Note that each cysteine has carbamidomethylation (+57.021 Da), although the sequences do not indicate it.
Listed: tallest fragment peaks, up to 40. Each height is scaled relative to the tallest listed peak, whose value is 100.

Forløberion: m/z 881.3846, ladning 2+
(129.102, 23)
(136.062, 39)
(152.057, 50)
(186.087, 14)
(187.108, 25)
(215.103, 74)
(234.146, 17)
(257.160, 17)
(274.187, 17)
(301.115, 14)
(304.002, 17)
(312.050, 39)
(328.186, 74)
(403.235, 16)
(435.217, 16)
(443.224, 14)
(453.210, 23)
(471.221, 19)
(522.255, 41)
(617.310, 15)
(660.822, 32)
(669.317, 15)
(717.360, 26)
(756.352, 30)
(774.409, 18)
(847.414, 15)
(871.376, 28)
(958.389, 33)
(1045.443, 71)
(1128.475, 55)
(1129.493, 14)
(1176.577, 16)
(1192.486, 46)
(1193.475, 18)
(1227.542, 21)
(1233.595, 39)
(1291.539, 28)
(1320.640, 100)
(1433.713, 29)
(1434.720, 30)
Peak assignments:
y2 234.146
y4 435.217
y5 522.255
y6 669.317
y7 756.352
y8 871.376
y10 1045.443
y11 1192.486
y12 1291.539
b6 471.221
y1-H2O 129.102
y11-CH4SO 1128.475
y12-CH4SO 1227.542
b6-H2O 453.210
a6 443.224
int. GGA 186.087
Peptide call: DGLGGAVM(ox)SSDSFSSNSK
ID confidence: confident, 99%

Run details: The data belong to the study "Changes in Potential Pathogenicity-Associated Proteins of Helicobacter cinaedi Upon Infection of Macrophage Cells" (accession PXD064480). The sample was obtained from Helicobacter cinaedi CCUG 18818 = ATCC BAA-847. Recorded for this sample: strain: ATCC BAA-847. The digesting enzyme was trypsin. These spectra were measured on Q Exactive HF.